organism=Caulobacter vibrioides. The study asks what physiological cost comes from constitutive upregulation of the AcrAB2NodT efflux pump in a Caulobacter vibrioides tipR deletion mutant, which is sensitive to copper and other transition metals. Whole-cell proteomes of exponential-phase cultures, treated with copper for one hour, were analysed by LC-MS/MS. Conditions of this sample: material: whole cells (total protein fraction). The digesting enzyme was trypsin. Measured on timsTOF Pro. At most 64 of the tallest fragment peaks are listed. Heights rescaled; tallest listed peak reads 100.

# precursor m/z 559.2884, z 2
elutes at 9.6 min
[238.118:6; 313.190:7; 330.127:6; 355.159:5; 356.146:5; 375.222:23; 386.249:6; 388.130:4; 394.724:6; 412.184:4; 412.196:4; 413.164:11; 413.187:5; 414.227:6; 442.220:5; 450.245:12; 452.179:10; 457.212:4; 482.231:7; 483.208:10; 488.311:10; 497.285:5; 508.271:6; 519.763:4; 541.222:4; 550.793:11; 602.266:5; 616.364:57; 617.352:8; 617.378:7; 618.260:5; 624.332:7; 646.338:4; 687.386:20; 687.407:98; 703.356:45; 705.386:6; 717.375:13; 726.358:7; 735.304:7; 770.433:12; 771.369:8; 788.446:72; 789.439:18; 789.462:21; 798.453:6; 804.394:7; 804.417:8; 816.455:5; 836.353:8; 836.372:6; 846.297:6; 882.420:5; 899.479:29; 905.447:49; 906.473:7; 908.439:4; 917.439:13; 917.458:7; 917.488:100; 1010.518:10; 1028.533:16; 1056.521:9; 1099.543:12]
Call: AEETAGAIVEK - 99%
Modifications: none
Calculated monoisotopic mass: 1116.5663 Da
Error: -3.6 ppm
Matched intensity: 47%
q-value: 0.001
From protein: ATP synthase subunit b (atpF, A0A258DBR9)
Protein positions: 152-162
Species: Caulobacter vibrioides
Precursor neutral mass: 1116.562 Da
Residues whose order the peaks leave open: A1-E2, G6-I8, V9-K11
Fragment assignments: 917.488 y9, 687.407 y7, 788.446 y8, 616.364 y6, 899.479 y9-18, 375.222 y3, 450.245 y9-18(2+), 770.433 y8-18, 413.164 b4-18, 394.724 y8(2+), 330.127 b3, 541.222 b6-18